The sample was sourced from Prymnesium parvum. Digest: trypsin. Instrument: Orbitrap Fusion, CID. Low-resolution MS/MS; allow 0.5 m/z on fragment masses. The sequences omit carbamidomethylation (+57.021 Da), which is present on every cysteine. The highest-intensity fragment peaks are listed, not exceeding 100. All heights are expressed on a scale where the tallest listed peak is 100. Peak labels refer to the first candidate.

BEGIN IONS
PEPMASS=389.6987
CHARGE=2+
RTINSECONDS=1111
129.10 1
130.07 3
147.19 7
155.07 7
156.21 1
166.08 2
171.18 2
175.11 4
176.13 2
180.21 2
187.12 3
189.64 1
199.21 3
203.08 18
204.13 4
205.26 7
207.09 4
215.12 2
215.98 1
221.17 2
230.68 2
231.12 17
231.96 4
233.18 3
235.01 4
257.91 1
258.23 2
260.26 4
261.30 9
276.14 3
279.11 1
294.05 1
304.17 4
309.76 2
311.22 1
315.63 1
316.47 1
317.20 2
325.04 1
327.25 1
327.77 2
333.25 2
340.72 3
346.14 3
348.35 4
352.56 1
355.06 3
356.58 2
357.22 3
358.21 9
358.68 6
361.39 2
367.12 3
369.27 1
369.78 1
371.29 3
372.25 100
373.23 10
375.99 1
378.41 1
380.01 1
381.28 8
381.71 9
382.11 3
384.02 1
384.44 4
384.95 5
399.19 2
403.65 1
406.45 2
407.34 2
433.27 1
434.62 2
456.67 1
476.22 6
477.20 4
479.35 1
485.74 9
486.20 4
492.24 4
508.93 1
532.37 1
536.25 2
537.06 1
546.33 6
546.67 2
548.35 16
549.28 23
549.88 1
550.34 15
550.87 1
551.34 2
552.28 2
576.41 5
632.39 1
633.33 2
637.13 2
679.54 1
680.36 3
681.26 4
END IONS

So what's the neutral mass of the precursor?
Result 777.383 Da; calc: (m/z − 1.00728) × 2.

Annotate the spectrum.
ion	m/z
y1	147.19
y5	548.35
b2	231.12
y2-17	258.23
b5-18	486.20
a2	203.08

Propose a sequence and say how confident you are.
VMAAMQK (prob. 95%)